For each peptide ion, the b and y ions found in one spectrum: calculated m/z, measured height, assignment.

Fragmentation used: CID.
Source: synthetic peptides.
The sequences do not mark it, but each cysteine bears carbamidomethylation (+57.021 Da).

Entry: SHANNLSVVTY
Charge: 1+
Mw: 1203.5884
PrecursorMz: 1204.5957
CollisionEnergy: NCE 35
x: [382.197, 410.178, 481.266, 524.221, 568.298, 637.305, 681.382, 724.337, 795.425, 823.406, 909.468, 922.474, 980.505, 1023.522, 1117.564]
abundance: [4, 24, 5, 50, 7, 271, 25, 111, 70, 526, 10, 1000, 14, 516, 10]
assignment: ["y(3)", "b(4)", "y(4)", "b(5)", "y(5)", "b(6)", "y(6)", "b(7)", "y(7)", "b(8)", "y(8)", "b(9)", "y(9)", "b(10)", "y(10)"]

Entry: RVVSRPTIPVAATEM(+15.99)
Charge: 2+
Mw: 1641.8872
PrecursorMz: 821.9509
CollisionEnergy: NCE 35
x: [256.177, 295.096, 355.245, 396.144, 442.277, 455.285, 467.181, 503.811, 538.218, 553.346, 588.864, 598.378, 601.316, 624.383, 637.286, 674.907, 694.366, 695.431, 734.339, 739.428, 796.479, 847.423, 909.563, 948.471, 1006.616, 1045.523, 1105.684, 1176.721, 1201.625, 1247.758, 1288.657, 1348.806, 1387.725, 1477.849, 1486.793]
abundance: [5, 8, 13, 29, 34, 31, 80, 26, 18, 65, 92, 166, 12, 107, 26, 63, 16, 134, 188, 1000, 37, 26, 97, 133, 7, 106, 7, 39, 55, 11, 11, 5, 17, 23, 24]
assignment: ["b(2)", "y(2)", "b(3)", "y(3)", "b(4)", "b(8)^2", "y(4)", "b(9)^2", "y(5)", "b(10)^2", "b(11)^2", "b(5)", "y(11)^2", "b(12)^2", "y(6)", "b(13)^2", "y(13)^2", "b(6)", "y(7)", "b(14)^2", "b(7)", "y(8)", "b(8)", "y(9)", "b(9)", "y(10)", "b(10)", "b(11)", "y(11)", "b(12)", "y(12)", "b(13)", "y(13)", "b(14)", "y(14)"]

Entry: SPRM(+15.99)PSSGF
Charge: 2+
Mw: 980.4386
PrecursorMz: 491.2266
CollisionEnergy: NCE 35
x: [166.086, 185.092, 223.108, 244.618, 293.144, 310.140, 336.660, 341.193, 380.176, 397.172, 408.687, 447.711, 494.225, 585.281, 641.260, 672.313, 759.345, 797.361, 816.367, 894.414]
abundance: [613, 105, 767, 61, 94, 304, 145, 157, 432, 100, 1000, 583, 26, 128, 137, 875, 893, 200, 395, 14]
assignment: ["y(1)", "b(2)", "y(2)", "b(4)^2", "b(5)^2", "y(3)", "b(6)^2", "b(3)", "b(7)^2", "y(4)", "b(8)^2", "y(8)^2", "y(5)", "b(5)", "y(6)", "b(6)", "b(7)", "y(7)", "b(8)", "y(8)"]

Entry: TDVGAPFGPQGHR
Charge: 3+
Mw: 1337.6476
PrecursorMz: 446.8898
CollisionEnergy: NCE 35
x: [175.119, 185.103, 217.082, 249.133, 297.659, 312.178, 316.150, 326.170, 369.199, 373.172, 399.704, 448.230, 483.749, 497.258, 512.260, 541.262, 561.794, 582.775, 594.311, 619.307, 651.332, 688.330, 745.352, 798.401, 895.453, 966.490]
abundance: [5, 1, 160, 1, 18, 3, 65, 15, 10, 11, 10, 9, 63, 2, 376, 2, 1000, 1, 16, 67, 40, 1, 2, 6, 1, 1]
assignment: ["y(1)", "y(3)^2", "b(2)", "y(4)^2", "y(5)^2", "y(2)", "b(3)", "y(6)^2", "y(3)", "b(4)", "y(7)^2", "y(8)^2", "y(9)^2", "y(4)", "y(10)^2", "b(6)", "y(11)^2", "b(12)^2", "y(5)", "y(12)^2", "y(6)", "b(7)", "b(8)", "y(7)", "y(8)", "y(9)"]

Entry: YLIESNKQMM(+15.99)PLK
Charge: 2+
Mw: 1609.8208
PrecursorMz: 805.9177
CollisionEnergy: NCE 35
x: [260.197, 277.155, 357.250, 382.196, 390.239, 446.243, 503.265, 504.285, 519.281, 546.781, 554.279, 606.313, 611.302, 627.797, 635.326, 667.844, 676.323, 720.356, 724.386, 732.865, 763.384, 848.451, 891.479, 976.510, 1005.522, 1092.554, 1107.550, 1221.597, 1254.586, 1334.681, 1351.638, 1447.765, 1464.723]
abundance: [13, 189, 332, 15, 131, 22, 40, 88, 113, 106, 47, 46, 324, 81, 515, 1000, 93, 81, 261, 94, 365, 106, 234, 137, 225, 688, 134, 470, 523, 134, 8, 15, 112]
assignment: ["y(2)", "b(2)", "y(3)", "y(6)^2", "b(3)", "y(7)^2", "y(8)^2", "y(4)", "b(4)", "y(9)^2", "b(9)^2", "b(5)", "y(10)^2", "b(10)^2", "y(5)", "y(11)^2", "b(11)^2", "b(6)", "y(12)^2", "b(12)^2", "y(6)", "b(7)", "y(7)", "b(8)", "y(8)", "y(9)", "b(9)", "y(10)", "b(10)", "y(11)", "b(11)", "y(12)", "b(12)"]

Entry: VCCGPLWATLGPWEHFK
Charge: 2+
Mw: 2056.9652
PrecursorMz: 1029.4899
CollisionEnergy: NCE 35
x: [294.181, 420.137, 431.240, 477.158, 507.264, 560.283, 574.211, 593.306, 686.346, 687.295, 746.362, 791.414, 819.925, 843.415, 873.375, 882.903, 899.940, 900.436, 944.412, 956.437, 1013.520, 1045.459, 1114.568, 1158.543, 1185.605, 1215.565, 1312.618, 1371.684, 1484.769, 1498.697, 1581.821, 1627.740, 1638.843, 1764.798, 1798.873]
abundance: [5, 24, 51, 20, 4, 57, 4, 1, 18, 77, 25, 29, 64, 196, 206, 68, 79, 1000, 122, 157, 254, 17, 310, 99, 406, 37, 4, 141, 7, 15, 47, 9, 37, 10, 7]
assignment: ["y(2)", "b(3)", "y(3)", "b(4)", "y(8)^2", "y(4)", "b(5)", "y(10)^2", "y(11)^2", "b(6)", "y(5)", "y(13)^2", "y(14)^2", "y(6)", "b(7)", "b(15)^2", "y(15)^2", "y(7)", "b(8)", "b(16)^2", "y(8)", "b(9)", "y(9)", "b(10)", "y(10)", "b(11)", "b(12)", "y(11)", "y(12)", "b(13)", "y(13)", "b(14)", "y(14)", "b(15)", "y(15)"]

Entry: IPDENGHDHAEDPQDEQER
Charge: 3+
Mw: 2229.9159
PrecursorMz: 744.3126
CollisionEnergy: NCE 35
x: [304.162, 326.171, 382.172, 402.678, 432.220, 439.686, 451.204, 455.214, 508.718, 543.734, 561.263, 569.257, 573.239, 608.255, 608.757, 626.278, 665.768, 676.290, 677.287, 714.295, 763.337, 778.324, 803.330, 804.348, 835.838, 878.364, 888.862, 901.401, 953.383, 964.388, 1010.897, 1015.423, 1016.428, 1028.909, 1059.423, 1086.460, 1145.471, 1215.503, 1216.508, 1330.529, 1670.668]
abundance: [20, 33, 19, 35, 48, 31, 520, 35, 139, 124, 235, 51, 62, 304, 304, 24, 1000, 131, 211, 125, 43, 23, 40, 84, 113, 75, 122, 951, 102, 42, 442, 51, 212, 39, 295, 21, 99, 12, 74, 71, 3]
assignment: ["y(2)", "b(3)", "b(7)^2", "y(6)^2", "y(3)", "b(8)^2", "y(7)^2", "b(4)", "y(8)^2", "b(10)^2", "y(4)", "b(5)", "y(9)^2", "b(11)^2", "y(10)^2", "b(6)", "b(12)^2", "y(5)", "y(11)^2", "b(13)^2", "b(7)", "b(14)^2", "y(13)^2", "y(6)", "b(15)^2", "b(8)", "y(15)^2", "y(7)", "y(16)^2", "b(17)^2", "y(17)^2", "b(9)", "y(8)", "b(18)^2", "y(18)^2", "b(10)", "y(9)", "b(11)", "y(10)", "b(12)", "b(15)"]

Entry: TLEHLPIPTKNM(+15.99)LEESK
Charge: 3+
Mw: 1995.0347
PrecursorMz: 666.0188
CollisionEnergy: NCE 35
x: [215.139, 234.145, 241.124, 303.161, 344.182, 346.192, 363.187, 376.678, 402.734, 433.700, 451.261, 481.241, 492.230, 497.747, 548.271, 594.325, 596.798, 605.314, 622.854, 653.340, 691.377, 696.371, 701.866, 752.349, 758.408, 804.461, 817.435, 826.937, 866.392, 881.956, 891.459, 901.514, 925.472, 994.487, 1002.562, 1095.535, 1130.657, 1192.588, 1305.672, 1402.725, 1504.819]
abundance: [47, 147, 12, 6, 72, 21, 43, 5, 7, 40, 32, 126, 60, 25, 24, 936, 947, 96, 76, 44, 253, 13, 1000, 48, 374, 541, 60, 465, 251, 413, 533, 14, 339, 45, 73, 32, 33, 110, 9, 45, 2]
assignment: ["b(2)", "y(2)", "b(4)^2", "y(5)^2", "b(3)", "b(6)^2", "y(3)", "y(6)^2", "b(7)^2", "y(7)^2", "b(8)^2", "b(4)", "y(4)", "y(8)^2", "y(9)^2", "b(5)", "y(10)^2", "y(5)", "b(11)^2", "y(11)^2", "b(6)", "b(12)^2", "y(12)^2", "y(6)", "y(13)^2", "b(7)", "b(14)^2", "y(14)^2", "y(7)", "b(15)^2", "y(15)^2", "b(8)", "b(16)^2", "y(8)", "b(9)", "y(9)", "b(10)", "y(10)", "y(11)", "y(12)", "b(13)"]